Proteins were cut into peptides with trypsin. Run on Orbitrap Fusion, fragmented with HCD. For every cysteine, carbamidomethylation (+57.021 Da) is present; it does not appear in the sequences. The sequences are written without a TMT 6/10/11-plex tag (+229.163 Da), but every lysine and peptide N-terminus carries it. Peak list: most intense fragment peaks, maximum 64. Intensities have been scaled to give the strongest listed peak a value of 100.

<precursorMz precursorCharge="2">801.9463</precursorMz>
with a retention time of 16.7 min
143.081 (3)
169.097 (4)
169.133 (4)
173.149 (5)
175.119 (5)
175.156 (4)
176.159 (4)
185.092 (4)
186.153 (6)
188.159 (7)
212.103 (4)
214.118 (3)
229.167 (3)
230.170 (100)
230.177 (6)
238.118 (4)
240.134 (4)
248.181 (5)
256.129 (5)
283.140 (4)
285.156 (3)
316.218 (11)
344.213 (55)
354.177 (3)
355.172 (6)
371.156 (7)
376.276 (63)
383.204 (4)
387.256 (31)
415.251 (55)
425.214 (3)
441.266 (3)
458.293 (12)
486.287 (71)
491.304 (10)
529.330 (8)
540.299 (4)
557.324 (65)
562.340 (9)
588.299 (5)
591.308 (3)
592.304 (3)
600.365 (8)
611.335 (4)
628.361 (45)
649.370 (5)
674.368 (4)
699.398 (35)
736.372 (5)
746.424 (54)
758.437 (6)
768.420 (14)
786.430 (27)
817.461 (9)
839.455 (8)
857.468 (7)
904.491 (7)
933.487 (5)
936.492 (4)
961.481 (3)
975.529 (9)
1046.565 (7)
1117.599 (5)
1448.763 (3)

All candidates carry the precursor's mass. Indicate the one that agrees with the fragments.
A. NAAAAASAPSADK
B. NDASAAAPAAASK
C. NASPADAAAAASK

Final answer: A, NAAAAASAPSADK. Matched b and y fragment ions: 18 for A, 2 for B and 3 for C.

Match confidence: 99%
Annotation:
y1 376.276
y2 491.304
y3 562.340
y4 649.370
y5 746.424
y6 817.461
y7 904.491
y8 975.529
y9 1046.565
y10 1117.599
b1 344.213
b2 415.251
b3 486.287
b4 557.324
b5 628.361
b6 699.398
b7 786.430
b8 857.468
b4-17 540.299
b5-17 611.335
b7-18 768.420
b8-18 839.455
a1 316.218
a2 387.256
a3 458.293
a4 529.330
a5 600.365
a7 758.437
int. AA 143.081
int. AP 169.097
int. PS 185.092
int. AAA 214.118
int. SAP-18 238.118
int. SAP 256.129
int. AAAA 285.156
int. PSAD 371.156
tag ion 230.170